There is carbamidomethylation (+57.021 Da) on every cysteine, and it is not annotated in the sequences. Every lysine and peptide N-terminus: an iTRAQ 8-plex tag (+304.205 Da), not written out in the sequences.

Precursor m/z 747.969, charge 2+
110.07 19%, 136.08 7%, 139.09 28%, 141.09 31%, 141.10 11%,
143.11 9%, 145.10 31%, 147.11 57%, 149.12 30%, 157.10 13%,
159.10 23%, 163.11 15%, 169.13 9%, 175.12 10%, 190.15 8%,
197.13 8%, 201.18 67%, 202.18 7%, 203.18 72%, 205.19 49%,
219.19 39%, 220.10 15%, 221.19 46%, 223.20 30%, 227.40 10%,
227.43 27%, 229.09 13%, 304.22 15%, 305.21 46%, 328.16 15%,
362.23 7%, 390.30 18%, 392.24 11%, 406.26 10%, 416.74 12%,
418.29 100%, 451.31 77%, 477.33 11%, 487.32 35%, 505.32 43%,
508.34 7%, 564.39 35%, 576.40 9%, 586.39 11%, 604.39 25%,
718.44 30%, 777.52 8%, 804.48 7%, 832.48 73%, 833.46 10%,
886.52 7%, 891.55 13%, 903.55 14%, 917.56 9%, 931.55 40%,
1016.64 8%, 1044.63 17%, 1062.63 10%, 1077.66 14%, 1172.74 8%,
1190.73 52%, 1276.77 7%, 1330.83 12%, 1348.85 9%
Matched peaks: 451.31 = y1 +K | 564.39 = y2 +L | 777.52 = y4 +NV | 891.55 = y5 +N | 1077.66 = y7 +SV | 418.29 = b1 +L | 505.32 = b2 +S | 604.39 = b3 +V | 718.44 = b4 +N | 832.48 = b5 +N | 931.55 = b6 +V | 1044.63 = b7 +L | 487.32 = b2-H2O | 586.39 = b3-H2O | 390.30 = a1 | 477.33 = a2 | 576.40 = a3 | 804.48 = a5 | 903.55 = a6 | 1016.64 = a7 | 305.21 = whole tag
Top candidate: LSVNNVLK, confident
Mods: only the fixed ones; Matched intensity: 42%; Observed mass: 1493.923 Da; Stretches of unproven order: none

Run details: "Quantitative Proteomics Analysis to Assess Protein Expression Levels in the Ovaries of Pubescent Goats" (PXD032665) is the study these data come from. Derived from Capra hircus. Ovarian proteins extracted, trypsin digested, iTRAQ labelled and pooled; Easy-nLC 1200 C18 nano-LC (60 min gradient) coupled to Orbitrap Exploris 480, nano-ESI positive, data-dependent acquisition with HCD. enzyme=trypsin.